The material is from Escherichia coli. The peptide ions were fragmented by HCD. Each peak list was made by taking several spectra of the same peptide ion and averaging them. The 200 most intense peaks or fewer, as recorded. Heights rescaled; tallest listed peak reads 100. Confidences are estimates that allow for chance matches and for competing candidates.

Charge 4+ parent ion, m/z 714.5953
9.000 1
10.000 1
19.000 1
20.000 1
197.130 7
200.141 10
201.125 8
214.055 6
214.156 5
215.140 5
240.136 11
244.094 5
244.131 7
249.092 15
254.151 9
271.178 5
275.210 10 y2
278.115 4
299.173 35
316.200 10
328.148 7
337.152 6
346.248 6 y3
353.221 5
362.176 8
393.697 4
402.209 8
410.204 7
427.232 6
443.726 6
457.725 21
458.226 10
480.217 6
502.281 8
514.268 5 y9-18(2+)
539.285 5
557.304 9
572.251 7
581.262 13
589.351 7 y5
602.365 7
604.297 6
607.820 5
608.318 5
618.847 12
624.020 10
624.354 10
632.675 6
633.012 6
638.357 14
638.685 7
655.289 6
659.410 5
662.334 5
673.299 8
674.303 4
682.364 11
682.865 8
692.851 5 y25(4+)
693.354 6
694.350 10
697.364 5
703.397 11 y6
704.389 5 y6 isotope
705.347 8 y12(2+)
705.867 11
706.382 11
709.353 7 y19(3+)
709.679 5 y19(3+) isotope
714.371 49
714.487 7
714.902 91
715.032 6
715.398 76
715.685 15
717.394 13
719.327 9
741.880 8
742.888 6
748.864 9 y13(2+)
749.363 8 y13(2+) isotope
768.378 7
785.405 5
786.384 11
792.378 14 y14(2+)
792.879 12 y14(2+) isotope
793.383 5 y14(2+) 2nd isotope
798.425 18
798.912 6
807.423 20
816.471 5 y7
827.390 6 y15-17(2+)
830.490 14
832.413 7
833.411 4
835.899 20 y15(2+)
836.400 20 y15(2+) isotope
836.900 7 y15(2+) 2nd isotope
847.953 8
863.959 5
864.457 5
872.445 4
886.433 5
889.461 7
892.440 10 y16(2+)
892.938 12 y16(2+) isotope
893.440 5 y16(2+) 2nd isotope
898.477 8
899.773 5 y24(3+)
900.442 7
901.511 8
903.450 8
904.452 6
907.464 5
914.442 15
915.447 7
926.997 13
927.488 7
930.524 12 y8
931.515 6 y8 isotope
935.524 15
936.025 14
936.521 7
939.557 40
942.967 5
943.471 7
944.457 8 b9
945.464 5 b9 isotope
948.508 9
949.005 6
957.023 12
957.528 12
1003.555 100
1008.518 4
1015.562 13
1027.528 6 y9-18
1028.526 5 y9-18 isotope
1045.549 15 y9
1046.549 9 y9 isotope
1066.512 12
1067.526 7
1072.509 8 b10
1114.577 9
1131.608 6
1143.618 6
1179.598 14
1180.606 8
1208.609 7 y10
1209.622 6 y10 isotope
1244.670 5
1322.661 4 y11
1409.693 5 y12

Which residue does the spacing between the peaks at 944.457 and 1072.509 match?
Here the gap is 128.052, a match for glutamine (Q) with its residue mass of 128.059.

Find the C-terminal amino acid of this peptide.
Residue: lysine (K).

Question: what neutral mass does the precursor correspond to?
2854.352 Da, obtained as 4 × (m/z − 1.00728).

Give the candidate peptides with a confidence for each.
SAPSSHYTLQLSSSSNYDNLNGWAKK (0.99)